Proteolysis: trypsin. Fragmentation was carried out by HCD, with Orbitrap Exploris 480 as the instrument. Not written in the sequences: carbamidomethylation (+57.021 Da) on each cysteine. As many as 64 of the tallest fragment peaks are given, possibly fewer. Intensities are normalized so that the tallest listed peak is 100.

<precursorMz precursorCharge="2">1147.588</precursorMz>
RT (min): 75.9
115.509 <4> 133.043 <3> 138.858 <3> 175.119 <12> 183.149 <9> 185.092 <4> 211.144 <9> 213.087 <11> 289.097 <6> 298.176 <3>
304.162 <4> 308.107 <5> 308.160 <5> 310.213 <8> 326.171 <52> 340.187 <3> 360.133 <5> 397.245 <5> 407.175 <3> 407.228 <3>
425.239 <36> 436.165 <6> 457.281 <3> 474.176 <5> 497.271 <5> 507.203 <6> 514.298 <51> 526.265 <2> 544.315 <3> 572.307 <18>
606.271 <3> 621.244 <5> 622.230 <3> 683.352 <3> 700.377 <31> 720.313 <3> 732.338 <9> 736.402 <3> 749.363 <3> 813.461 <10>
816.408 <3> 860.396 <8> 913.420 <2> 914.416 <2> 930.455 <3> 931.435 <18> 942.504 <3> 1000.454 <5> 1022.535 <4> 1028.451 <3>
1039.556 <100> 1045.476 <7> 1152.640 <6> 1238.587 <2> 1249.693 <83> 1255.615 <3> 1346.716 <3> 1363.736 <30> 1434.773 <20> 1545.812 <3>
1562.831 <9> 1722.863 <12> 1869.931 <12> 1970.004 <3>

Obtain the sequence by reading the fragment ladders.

The precursor at m/z 1147.588, charge 2+, has a neutral mass of 2293.161 Da.

y series from the C-terminal end, starting value H2O + H+ (19.018):
y1 175.119: +156.101 = R
y2 304.162: +129.043 = E
y4 514.298: +210.136 = a mass that would fit L/I + P
y5 700.377: +186.079 = W
y6 813.461: +113.084 = L/I
y7 942.504: +129.043 = E
y8 1039.556: +97.052 = P
y9 1152.640: +113.084 = L/I
y10 1249.693: +97.053 = P
y11 1363.736: +114.043 = N
y12 1434.773: +71.037 = A
y13 1562.831: +128.058 = Q
y14 1722.863: +160.032 = C(+57.02)
y15 1869.931: +147.068 = F
Final y -> MH+: 424.24 = a gap (residues unknown)

b series, read from the N-terminus, beginning at a proton (1.007):
b2 213.087: +212.080 = a mass that would fit D + P
b3 326.171: +113.084 = L/I
b4 425.239: +99.068 = V
b5 572.307: +147.068 = F
b6 732.338: +160.031 = C(+57.02)
b7 860.396: +128.058 = Q
b8 931.435: +71.039 = A
b9 1045.476: +114.041 = N
b11 1255.615: +210.139 = a mass that would fit L/I + P

What the steps support is (212.080 Da)LVFCQANPLPELW(210.136 Da)ER; they leave the rest open. L = Leu or Ile.

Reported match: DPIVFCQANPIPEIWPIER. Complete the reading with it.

Gap 212.080 -> DP (212.080)
Gap 210.136 -> PI (210.137)
Peptide mass: 2293.157 Da (calculated).

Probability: 0.99
Peaks accounted for: 175.119 [y1]; 304.162 [y2]; 514.298 [y4]; 700.377 [y5]; 813.461 [y6]; 942.504 [y7]; 1039.556 [y8]; 1152.640 [y9]; 1249.693 [y10]; 1363.736 [y11]; 1434.773 [y12]; 1562.831 [y13]; 1722.863 [y14]; 1869.931 [y15]; 213.087 [b2]; 326.171 [b3]; 425.239 [b4]; 572.307 [b5]; 732.338 [b6]; 860.396 [b7]; 931.435 [b8]; 1045.476 [b9]; 1255.615 [b11]; 497.271 [y4-NH3]; 683.352 [y5-NH3]; 1022.535 [y8-NH3]; 1346.716 [y11-NH3]; 1545.812 [y13-NH3]; 308.160 [b3-H2O]; 407.228 [b4-H2O]; 913.420 [b8-H2O]; 914.416 [b8-NH3]; 1028.451 [b9-NH3]; 1238.587 [b11-NH3]; 185.092 [a2]; 298.176 [a3]; 397.245 [a4]; 544.315 [a5]; 183.149 [internal PI-CO]; 211.144 [internal PI]; 289.097 [internal CQ]; 308.107 [internal FC]; 310.213 [internal PIV]; 340.187 [internal IPE]; 360.133 [internal CQA]; 407.175 [internal VFC]; 436.165 [internal FCQ]; 457.281 [internal PIVF]; 474.176 [internal CQAN]; 507.203 [internal FCQA]; 526.265 [internal PEIW]; 736.402 [internal PIPEIW]; 133.043 [imm. C(cam)]